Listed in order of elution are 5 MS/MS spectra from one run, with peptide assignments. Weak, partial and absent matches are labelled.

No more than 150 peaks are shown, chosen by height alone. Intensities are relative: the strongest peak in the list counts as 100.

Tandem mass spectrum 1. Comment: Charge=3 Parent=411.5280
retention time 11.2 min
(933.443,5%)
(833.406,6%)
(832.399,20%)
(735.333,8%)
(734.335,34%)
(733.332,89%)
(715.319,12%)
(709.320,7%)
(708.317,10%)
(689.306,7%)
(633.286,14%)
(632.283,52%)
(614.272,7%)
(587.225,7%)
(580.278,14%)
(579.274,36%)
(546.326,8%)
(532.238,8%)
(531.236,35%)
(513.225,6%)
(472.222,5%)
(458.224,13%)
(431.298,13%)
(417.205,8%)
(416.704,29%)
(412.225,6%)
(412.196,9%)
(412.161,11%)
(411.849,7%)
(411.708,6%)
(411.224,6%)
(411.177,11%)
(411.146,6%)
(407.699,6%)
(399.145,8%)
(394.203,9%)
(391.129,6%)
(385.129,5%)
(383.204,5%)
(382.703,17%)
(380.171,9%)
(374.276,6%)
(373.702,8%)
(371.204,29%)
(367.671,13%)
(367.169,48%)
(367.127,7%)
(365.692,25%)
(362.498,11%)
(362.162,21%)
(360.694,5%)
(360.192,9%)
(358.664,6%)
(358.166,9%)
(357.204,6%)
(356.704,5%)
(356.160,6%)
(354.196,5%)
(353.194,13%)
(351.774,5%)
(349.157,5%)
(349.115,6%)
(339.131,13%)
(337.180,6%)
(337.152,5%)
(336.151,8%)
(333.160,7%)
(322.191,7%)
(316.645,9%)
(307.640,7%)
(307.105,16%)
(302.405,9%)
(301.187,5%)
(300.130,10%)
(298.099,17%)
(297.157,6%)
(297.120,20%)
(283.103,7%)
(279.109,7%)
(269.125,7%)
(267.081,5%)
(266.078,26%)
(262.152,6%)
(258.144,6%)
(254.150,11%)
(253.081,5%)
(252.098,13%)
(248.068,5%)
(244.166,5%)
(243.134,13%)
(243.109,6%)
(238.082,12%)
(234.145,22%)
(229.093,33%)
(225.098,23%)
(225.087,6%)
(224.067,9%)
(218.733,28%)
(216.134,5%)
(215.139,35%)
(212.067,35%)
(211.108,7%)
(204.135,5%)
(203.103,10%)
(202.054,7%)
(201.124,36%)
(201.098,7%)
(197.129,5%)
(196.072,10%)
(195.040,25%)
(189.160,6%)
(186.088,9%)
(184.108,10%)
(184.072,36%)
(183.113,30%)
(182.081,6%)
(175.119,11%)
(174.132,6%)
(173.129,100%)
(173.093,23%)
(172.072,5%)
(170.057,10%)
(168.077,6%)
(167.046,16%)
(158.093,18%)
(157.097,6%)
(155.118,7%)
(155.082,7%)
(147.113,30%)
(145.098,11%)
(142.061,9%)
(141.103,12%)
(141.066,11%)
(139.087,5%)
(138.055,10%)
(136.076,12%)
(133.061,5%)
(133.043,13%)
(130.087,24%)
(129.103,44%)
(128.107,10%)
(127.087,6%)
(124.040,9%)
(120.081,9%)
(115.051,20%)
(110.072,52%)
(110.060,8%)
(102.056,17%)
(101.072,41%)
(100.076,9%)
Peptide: NNATVTTC[+57.0215]HSK (confidence 99%)
Explained intensity: 37%
Bonds covered: 9 of 10
Observed mass: 1231.562 Da
Peak identities: 110.072 -> immonium H; 129.103 -> y1-H2O+; 130.087 -> y1-NH3+; 133.043 -> immonium C(cam); 147.113 -> y1+; 201.098 -> a2+; 212.067 -> b2-NH3+; 216.134 -> y2-H2O+; 229.093 -> b2+; 234.145 -> y2+; 283.103 -> b3-NH3+; 300.130 -> b3+; 307.640 -> y5-H2O++; 316.645 -> y5++; 353.194 -> y3-H2O+; 354.196 -> y3-H2O+ M+1; 358.166 -> y6-H2O++; 358.664 -> y6-H2O++ M+1; 367.169 -> y6++; 367.671 -> y6++ M+1; 371.204 -> y3+; 385.129 -> C[+57.0215]HS internal; 399.145 -> TC[+57.0215]H internal; 407.699 -> y7-H2O++; 416.704 -> y7++; 417.205 -> y7++ M+1; 458.224 -> y8-H2O++; 513.225 -> y4-H2O+; 531.236 -> y4+; 532.238 -> y4+ M+1; 614.272 -> y5-H2O+; 632.283 -> y5+; 633.286 -> y5+ M+1; 715.319 -> y6-H2O+; 733.332 -> y6+; 734.335 -> y6+ M+1; 735.333 -> y6+ M+2; 832.399 -> y7+; 833.406 -> y7+ M+1; 933.443 -> y8+

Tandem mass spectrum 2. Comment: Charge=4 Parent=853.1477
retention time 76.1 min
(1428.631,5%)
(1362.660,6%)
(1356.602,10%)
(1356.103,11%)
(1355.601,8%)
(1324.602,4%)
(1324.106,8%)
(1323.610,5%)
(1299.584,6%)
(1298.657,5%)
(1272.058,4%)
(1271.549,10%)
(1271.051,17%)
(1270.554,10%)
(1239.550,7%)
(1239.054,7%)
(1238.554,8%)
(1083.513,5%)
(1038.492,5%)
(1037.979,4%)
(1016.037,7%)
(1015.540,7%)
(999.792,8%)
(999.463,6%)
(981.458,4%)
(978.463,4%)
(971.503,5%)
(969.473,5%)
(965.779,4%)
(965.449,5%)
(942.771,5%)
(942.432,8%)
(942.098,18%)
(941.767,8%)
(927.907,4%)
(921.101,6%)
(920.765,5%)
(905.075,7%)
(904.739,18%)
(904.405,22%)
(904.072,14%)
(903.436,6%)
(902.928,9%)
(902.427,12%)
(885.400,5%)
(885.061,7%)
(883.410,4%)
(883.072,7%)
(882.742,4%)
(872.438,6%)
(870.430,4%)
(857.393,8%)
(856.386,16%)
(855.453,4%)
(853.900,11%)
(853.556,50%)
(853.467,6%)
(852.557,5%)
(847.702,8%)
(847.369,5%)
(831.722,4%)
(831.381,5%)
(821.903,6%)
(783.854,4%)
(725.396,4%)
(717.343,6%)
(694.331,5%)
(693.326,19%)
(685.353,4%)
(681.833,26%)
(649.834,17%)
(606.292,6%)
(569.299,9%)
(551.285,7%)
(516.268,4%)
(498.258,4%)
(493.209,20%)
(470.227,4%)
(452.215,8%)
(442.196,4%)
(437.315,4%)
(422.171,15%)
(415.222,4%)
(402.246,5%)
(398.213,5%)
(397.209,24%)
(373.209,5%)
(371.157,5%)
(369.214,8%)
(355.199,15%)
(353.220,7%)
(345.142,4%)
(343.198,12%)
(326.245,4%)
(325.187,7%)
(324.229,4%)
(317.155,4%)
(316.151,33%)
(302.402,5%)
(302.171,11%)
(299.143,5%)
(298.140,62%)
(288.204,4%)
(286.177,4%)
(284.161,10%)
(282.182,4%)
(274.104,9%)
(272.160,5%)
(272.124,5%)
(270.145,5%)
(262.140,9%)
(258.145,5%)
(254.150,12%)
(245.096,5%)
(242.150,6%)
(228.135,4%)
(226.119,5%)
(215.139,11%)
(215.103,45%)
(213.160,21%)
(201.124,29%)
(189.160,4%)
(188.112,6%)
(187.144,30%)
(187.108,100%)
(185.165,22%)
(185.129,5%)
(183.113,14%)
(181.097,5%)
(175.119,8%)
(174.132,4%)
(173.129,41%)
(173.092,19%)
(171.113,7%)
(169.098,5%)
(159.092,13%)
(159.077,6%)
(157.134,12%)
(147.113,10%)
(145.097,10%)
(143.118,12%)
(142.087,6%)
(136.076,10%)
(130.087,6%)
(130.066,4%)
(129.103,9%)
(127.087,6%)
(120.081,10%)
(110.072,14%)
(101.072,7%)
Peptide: DVTVTAIGIGDM[+15.9949]FHEK[+114.0429]HESENLYSIAC[+57.0215]DK (confidence 90%)
Explained intensity: 63%
Bonds covered: 19 of 28
Observed mass: 3408.562 Da
Peak identities: 110.072 -> immonium H; 120.081 -> immonium F; 129.103 -> y1-H2O+; 130.087 -> y1-NH3+; 136.076 -> immonium Y; 143.118 -> IG-CO internal; 145.097 -> TA-CO internal; 147.113 -> y1+; 157.134 -> AI-CO internal; 171.113 -> IG internal; 173.092 -> TA internal; 173.129 -> VT-CO internal; 174.132 -> VT-CO internal M+1; 183.113 -> VT-H2O internal; 185.129 -> AI internal; 187.108 -> a2+; 188.112 -> a2+ M+1; 201.124 -> VT internal; 215.103 -> b2+; 228.135 -> NL internal; 242.150 -> AIG internal; 254.150 -> VTA-H2O internal; 262.140 -> y2+; 272.160 -> VTA internal; 284.161 -> TVT-H2O internal; 286.177 -> TAI internal; 298.140 -> b3-H2O+; 299.143 -> b3-H2O+ M+1; 302.171 -> TVT internal; 316.151 -> b3+; 317.155 -> b3+ M+1; 343.198 -> TAIG internal; 373.209 -> TVTA internal; 397.209 -> b4-H2O+; 398.213 -> b4-H2O+ M+1; 415.222 -> b4+; 422.171 -> y3+; 493.209 -> y4+; 498.258 -> b5-H2O+; 516.268 -> b5+; 569.299 -> b6-H2O+; 606.292 -> y5+; 693.326 -> y6+; 694.331 -> y6+ M+1; 847.369 -> y20+++; 847.702 -> y20+++ M+1; 856.386 -> y7+; 857.393 -> y7+ M+1; 885.061 -> y21+++; 885.400 -> y21+++ M+1; 904.072 -> y22+++; 904.405 -> y22+++ M+1; 904.739 -> y22+++ M+2; 905.075 -> y22+++ M+3; 941.767 -> y23+++; 942.098 -> y23+++ M+1; 942.432 -> y23+++ M+2; 942.771 -> y23+++ M+3; 965.449 -> y24+++; 965.779 -> y24+++ M+1; 969.473 -> y8+; 1083.513 -> y9+; 1238.554 -> y20-CH4SO++; 1239.054 -> y20-CH4SO++ M+1; 1239.550 -> y20-CH4SO++ M+2; 1270.554 -> y20++; 1271.051 -> y20++ M+1; 1271.549 -> y20++ M+2; 1272.058 -> y20++ M+3; 1299.584 -> y11+; 1323.610 -> y22-CH4SO++; 1324.106 -> y22-CH4SO++ M+1; 1324.602 -> y22-CH4SO++ M+2; 1355.601 -> y22++; 1356.103 -> y22++ M+1; 1356.602 -> y22++ M+2; 1428.631 -> y12+

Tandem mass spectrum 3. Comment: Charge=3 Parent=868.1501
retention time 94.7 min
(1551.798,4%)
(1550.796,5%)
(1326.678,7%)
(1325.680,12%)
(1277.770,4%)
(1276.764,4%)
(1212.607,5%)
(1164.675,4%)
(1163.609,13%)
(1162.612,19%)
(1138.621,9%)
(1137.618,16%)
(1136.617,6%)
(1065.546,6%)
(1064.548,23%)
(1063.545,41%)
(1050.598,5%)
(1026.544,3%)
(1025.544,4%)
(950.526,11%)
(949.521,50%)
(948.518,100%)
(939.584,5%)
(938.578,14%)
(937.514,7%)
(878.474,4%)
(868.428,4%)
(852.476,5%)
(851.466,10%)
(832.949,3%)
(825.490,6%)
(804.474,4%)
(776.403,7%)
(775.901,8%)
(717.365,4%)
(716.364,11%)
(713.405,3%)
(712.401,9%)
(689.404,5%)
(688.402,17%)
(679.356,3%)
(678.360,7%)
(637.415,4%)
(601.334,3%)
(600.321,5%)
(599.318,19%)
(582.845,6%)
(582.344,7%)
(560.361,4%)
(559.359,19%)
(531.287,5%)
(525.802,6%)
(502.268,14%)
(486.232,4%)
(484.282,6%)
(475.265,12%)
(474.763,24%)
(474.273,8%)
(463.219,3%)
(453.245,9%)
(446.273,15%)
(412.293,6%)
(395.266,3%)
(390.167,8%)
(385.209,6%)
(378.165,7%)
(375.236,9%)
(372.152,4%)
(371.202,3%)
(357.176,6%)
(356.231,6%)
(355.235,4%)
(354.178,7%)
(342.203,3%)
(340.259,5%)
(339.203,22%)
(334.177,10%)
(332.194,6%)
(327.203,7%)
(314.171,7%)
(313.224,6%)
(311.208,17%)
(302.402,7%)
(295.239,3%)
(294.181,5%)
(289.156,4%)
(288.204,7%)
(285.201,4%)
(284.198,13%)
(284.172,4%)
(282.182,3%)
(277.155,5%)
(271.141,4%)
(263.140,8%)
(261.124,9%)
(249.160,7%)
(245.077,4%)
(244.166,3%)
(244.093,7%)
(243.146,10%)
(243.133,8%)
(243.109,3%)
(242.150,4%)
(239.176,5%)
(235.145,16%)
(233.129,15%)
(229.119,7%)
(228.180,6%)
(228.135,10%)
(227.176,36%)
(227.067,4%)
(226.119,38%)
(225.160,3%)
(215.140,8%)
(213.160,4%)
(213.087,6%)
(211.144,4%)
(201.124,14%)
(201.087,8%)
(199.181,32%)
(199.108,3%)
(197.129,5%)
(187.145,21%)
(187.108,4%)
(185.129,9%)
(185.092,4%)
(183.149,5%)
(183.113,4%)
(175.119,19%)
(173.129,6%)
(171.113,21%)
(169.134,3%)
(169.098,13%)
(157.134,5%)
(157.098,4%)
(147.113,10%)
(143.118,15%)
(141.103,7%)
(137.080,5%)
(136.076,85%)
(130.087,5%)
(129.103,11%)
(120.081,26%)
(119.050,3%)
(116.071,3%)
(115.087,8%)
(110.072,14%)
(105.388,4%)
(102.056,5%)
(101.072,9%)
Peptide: LLIK[+114.0429]QDIPAGLYVDPYELASLR via the M+1 peak (confidence 99%)
Explained intensity: 54%
Bonds covered: 16 of 21
Observed mass: 2601.428 Da (M+1 peak)
Peak identities: 101.072 -> immonium Q; 102.056 -> immonium E; 136.076 -> immonium Y; 137.080 -> immonium Y M+1; 175.119 -> y1+; 199.181 -> a2+; 226.119 -> PAG internal; 227.176 -> b2+; 228.180 -> b2+ M+1; 242.150 -> AGL internal; 282.182 -> IPA internal; 288.204 -> y2+; 314.171 -> ELA internal; 334.177 -> GLY internal; 339.203 -> IPAG internal; 340.259 -> b3+; 357.176 -> QDI internal; 375.236 -> y3+; 378.165 -> YVD internal; 390.167 -> PYE internal; 446.273 -> y4+; 474.763 -> y8++; 475.265 -> y8++ M+1; 486.232 -> K[+114.0429]QD internal; 502.268 -> PAGLY internal; 559.359 -> y5+; 560.361 -> y5+ M+1; 582.344 -> b10++; 582.845 -> b10++ M+1; 599.318 -> IK[+114.0429]QD internal; 600.321 -> IK[+114.0429]QD internal M+1; 601.334 -> PAGLYV internal; 688.402 -> y6+; 689.404 -> y6+ M+1; 825.490 -> b6+; 851.466 -> y7+; 852.476 -> y7+ M+1; 938.578 -> b7+; 939.584 -> b7+ M+1; 948.518 -> y8+; 949.521 -> y8+ M+1; 950.526 -> y8+ M+2; 1063.545 -> y9+; 1064.548 -> y9+ M+1; 1065.546 -> y9+ M+2; 1162.612 -> y10+; 1163.609 -> y10+ M+1; 1276.764 -> b11+; 1277.770 -> b11+ M+1; 1325.680 -> y11+; 1326.678 -> y11+ M+1

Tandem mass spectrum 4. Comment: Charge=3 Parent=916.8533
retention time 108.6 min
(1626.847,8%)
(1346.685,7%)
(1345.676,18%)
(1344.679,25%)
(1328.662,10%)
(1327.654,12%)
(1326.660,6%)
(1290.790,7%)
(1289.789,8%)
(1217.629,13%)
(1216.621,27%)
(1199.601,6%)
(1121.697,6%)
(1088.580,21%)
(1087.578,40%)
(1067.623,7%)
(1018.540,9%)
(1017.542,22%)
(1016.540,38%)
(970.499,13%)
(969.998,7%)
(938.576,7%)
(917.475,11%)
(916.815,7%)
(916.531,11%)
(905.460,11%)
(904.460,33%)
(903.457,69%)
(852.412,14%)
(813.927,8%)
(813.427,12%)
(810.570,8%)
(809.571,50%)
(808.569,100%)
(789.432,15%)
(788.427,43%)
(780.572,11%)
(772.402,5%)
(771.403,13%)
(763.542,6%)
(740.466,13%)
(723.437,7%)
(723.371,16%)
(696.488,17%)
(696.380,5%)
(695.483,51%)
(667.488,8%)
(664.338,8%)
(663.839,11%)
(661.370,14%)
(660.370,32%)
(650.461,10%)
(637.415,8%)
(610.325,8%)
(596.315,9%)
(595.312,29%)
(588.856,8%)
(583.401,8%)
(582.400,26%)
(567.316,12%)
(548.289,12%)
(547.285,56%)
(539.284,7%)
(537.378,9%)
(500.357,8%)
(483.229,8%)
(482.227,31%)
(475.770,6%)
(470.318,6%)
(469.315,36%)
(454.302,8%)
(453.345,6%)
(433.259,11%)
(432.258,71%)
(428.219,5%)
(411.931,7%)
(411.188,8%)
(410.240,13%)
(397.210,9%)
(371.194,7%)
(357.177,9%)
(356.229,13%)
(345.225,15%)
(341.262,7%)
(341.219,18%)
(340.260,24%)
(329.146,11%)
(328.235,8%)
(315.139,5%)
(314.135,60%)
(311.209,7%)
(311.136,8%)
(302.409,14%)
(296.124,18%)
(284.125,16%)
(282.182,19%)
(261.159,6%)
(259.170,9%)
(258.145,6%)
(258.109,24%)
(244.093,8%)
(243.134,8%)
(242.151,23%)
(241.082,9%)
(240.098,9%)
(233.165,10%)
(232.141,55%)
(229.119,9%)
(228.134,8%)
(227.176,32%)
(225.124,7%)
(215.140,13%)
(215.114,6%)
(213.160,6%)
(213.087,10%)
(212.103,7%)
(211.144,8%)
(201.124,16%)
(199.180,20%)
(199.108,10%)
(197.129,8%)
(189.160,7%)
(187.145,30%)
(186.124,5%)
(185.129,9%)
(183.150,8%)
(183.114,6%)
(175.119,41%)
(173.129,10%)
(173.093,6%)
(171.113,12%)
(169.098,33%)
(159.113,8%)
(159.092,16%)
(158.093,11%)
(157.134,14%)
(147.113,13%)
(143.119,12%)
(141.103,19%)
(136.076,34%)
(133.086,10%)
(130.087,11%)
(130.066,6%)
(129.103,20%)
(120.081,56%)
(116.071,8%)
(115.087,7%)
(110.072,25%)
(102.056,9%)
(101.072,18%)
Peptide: K[+114.0429]LLLLIPTDPAIQEALDQLDSLGR via the M+2 peak (confidence 99%)
Explained intensity: 76%
Bonds covered: 19 of 23
Observed mass: 2747.538 Da (M+2 peak)
Peak identities: 101.072 -> immonium Q; 102.056 -> immonium E; 141.103 -> PA-CO internal; 143.119 -> LG-CO internal; 157.134 -> AI-CO internal; 158.093 -> y1-NH3+; 169.098 -> PA internal; 171.113 -> LG internal; 173.129 -> SL-CO internal; 175.119 -> y1+; 183.114 -> SL-H2O internal; 183.150 -> IP-CO internal; 185.129 -> AI internal; 199.108 -> PT internal; 199.180 -> LL-CO internal; 201.124 -> SL internal; 211.144 -> IP internal; 213.087 -> DP internal; 215.114 -> y2-NH3+; 227.176 -> LL internal; 229.119 -> LD internal; 232.141 -> y2+; 240.098 -> QE-H2O internal; 242.151 -> IQ internal; 244.093 -> DQ internal; 258.109 -> QE internal; 258.145 -> SLG internal; 282.182 -> PAI internal; 284.125 -> DPA internal; 296.124 -> PTD-H2O internal; 311.136 -> QEA-H2O internal; 314.135 -> PTD internal; 315.139 -> PTD internal M+1; 328.235 -> a2+; 329.146 -> QEA internal; 340.260 -> LLL internal; 341.262 -> LLL internal M+1; 345.225 -> y3+; 356.229 -> b2+; 357.177 -> LDQ internal; 371.194 -> IQE internal; 397.210 -> DPAI internal; 410.240 -> PAIQ internal; 411.188 -> PTDP internal; 432.258 -> y4+; 433.259 -> y4+ M+1; 453.345 -> LLLL internal; 469.315 -> b3+; 470.318 -> b3+ M+1; 482.227 -> PTDPA internal; 483.229 -> PTDPA internal M+1; 539.284 -> PAIQE internal; 547.285 -> y5+; 548.289 -> y5+ M+1; 582.400 -> b4+; 583.401 -> b4+ M+1; 595.312 -> PTDPAI internal; 596.315 -> PTDPAI internal M+1; 610.325 -> PAIQEA internal; 660.370 -> y6+; 661.370 -> y6+ M+1; 663.839 -> y12-H2O++; 664.338 -> y12-H2O++ M+1; 667.488 -> a5+; 695.483 -> b5+; 696.488 -> b5+ M+1; 771.403 -> y7-NH3+; 772.402 -> y7-NH3+ M+1; 780.572 -> a6+; 788.427 -> y7+; 789.432 -> y7+ M+1; 808.569 -> b6+; 809.571 -> b6+ M+1; 810.570 -> b6+ M+2; 813.427 -> y15++; 813.927 -> y15++ M+1; 903.457 -> y8+; 904.460 -> y8+ M+1; 905.460 -> y8+ M+2; 969.998 -> y18++; 970.499 -> y18++ M+1; 1016.540 -> y9+; 1017.542 -> y9+ M+1; 1018.540 -> y9+ M+2; 1087.578 -> y10+; 1088.580 -> y10+ M+1; 1121.697 -> b9+; 1199.601 -> y11-NH3+; 1216.621 -> y11+; 1217.629 -> y11+ M+1; 1289.789 -> b11+; 1290.790 -> b11+ M+1; 1326.660 -> y12-H2O+; 1327.654 -> y12-NH3+; 1328.662 -> y12-NH3+ M+1; 1344.679 -> y12+; 1345.676 -> y12+ M+1; 1346.685 -> y12+ M+2

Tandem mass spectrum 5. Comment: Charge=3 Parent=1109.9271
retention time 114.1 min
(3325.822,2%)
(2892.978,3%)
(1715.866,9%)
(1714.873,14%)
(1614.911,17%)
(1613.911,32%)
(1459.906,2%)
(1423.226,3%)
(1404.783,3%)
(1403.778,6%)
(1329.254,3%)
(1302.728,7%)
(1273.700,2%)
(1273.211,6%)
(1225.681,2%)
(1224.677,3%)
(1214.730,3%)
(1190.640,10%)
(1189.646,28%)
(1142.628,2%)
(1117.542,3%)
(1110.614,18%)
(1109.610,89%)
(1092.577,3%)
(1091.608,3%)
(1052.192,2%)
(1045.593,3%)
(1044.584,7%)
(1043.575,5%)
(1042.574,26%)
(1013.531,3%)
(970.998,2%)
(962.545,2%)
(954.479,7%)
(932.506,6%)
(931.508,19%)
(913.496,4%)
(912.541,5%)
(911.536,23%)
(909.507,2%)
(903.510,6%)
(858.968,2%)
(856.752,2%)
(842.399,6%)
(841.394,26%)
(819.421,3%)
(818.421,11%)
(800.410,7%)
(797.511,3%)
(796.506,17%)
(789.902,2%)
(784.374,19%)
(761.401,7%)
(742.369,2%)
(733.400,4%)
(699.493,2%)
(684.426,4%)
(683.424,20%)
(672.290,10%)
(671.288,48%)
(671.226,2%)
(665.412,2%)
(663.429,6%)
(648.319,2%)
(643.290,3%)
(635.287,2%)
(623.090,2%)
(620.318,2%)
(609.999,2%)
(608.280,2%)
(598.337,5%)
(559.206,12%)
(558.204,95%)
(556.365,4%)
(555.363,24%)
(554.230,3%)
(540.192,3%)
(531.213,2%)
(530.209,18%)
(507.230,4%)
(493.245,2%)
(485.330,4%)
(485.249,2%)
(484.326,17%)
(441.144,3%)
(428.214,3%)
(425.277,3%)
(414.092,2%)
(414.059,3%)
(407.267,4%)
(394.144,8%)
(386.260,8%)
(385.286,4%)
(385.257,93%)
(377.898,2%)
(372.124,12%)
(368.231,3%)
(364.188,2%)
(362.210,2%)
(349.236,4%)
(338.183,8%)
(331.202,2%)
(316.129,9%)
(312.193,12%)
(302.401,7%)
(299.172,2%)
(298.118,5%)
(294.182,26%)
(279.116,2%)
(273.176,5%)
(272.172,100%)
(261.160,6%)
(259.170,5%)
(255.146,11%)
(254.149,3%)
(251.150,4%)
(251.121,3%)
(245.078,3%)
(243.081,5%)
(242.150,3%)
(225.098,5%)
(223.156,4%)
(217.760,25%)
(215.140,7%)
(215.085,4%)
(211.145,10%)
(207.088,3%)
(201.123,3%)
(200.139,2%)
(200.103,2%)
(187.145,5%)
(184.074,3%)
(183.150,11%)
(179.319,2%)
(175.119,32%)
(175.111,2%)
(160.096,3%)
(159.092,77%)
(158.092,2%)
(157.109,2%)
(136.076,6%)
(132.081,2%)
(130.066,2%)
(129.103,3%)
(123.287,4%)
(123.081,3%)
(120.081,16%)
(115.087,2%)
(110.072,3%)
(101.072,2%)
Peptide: C[+39.9949]VEWLLGLYFLSHIPITLFMDLQAVLPR (confidence 75%)
Observed mass: 3326.759 Da
Peak identities: 101.072 -> immonium Q; 110.072 -> immonium H; 120.081 -> immonium F; 136.076 -> immonium Y; 157.109 -> y1-H2O+; 158.092 -> y1-NH3+; 159.092 -> immonium W; 160.096 -> immonium W M+1; 175.119 -> y1+; 183.150 -> IP-CO internal; 187.145 -> IT-CO internal; 200.103 -> QA internal; 201.123 -> LS internal; 207.088 -> SH-H2O internal; 211.145 -> IP internal; 215.085 -> a2+; 215.140 -> IT internal; 223.156 -> HI-CO internal; 225.098 -> SH internal; 242.150 -> LQ internal; 243.081 -> b2+; 251.121 -> FM-CO internal; 251.150 -> HI internal; 255.146 -> y2-NH3+; 261.160 -> FL internal; 272.172 -> y2+; 273.176 -> y2+ M+1; 279.116 -> FM internal; 294.182 -> PIT-H2O internal; 298.118 -> EW-H2O internal; 299.172 -> QAV internal; 312.193 -> PIT internal; 316.129 -> EW internal; 338.183 -> LSH internal; 362.210 -> TLF internal; 368.231 -> y3-NH3+; 372.124 -> b3+; 385.257 -> y3+; 386.260 -> y3+ M+1; 394.144 -> FMD internal; 425.277 -> IPIT internal; 428.214 -> DLQA internal; 484.326 -> y4+; 485.249 -> FLSH internal; 485.330 -> y4+ M+1; 507.230 -> LFMD internal; 530.209 -> a4+; 531.213 -> a4+ M+1; 540.192 -> b4-H2O+; 555.363 -> y5+; 556.365 -> y5+ M+1; 558.204 -> b4+; 559.206 -> b4+ M+1; 643.290 -> a5+; 671.288 -> b5+; 672.290 -> b5+ M+1; 683.424 -> y6+; 684.426 -> y6+ M+1; 784.374 -> b6+; 796.506 -> y7+; 797.511 -> y7+ M+1; 841.394 -> b7+; 842.399 -> b7+ M+1; 911.536 -> y8+; 912.541 -> y8+ M+1; 954.479 -> b8+; 1013.531 -> b17++; 1042.574 -> y9+; 1043.575 -> y9+ M+1; 1117.542 -> b9+; 1189.646 -> y10+; 1190.640 -> y10+ M+1; 1302.728 -> y11+; 1329.254 -> y23++; 1403.778 -> y12+; 1404.783 -> y12+ M+1; 1613.911 -> y14+; 1614.911 -> y14+ M+1; 1714.873 -> b14+; 1715.866 -> b14+ M+1

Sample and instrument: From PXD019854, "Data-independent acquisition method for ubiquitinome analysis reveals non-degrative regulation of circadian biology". organism=Homo sapiens. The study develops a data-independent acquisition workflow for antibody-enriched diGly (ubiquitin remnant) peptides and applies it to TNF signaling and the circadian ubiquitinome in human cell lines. The sample: strain: U2OS; material: cells; treatment: MG132 (proteasome inhibitor); dose: 10 µM; time: 4 h; medium: DMEM with 10% fetal bovine serum; extract: diGly (K-ε-GG) antibody enrichment; fraction: pool P2. Digestion of the proteins employed trypsin. The peptide ions were fragmented by HCD; the mass spectrometer was Q Exactive.